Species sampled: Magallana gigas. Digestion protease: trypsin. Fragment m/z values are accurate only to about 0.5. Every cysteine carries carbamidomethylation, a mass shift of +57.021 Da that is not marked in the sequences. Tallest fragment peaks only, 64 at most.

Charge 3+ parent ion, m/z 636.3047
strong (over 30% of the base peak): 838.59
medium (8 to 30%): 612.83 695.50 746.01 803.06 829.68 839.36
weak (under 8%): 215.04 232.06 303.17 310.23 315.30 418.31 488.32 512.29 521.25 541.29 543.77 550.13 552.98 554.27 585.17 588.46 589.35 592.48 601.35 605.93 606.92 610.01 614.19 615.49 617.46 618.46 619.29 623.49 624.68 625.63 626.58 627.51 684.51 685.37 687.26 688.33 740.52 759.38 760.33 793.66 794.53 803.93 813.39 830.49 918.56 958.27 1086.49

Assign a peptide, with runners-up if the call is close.
ACANTITAECKPGDTIGK
Estimated probability: 99%

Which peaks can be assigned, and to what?
232.06 [b2] | 543.77 [y10-H2O++] | 588.46 [y11++] | 612.83 [y17+++] | 687.26 [y7] | 688.33 [y7 iso1] | 695.50 [y13++] | 746.01 [y14++] | 803.06 [y15++] | 829.68 [y16-H2O++ or y16-NH3++] | 838.59 [y16++]

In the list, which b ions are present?
b2.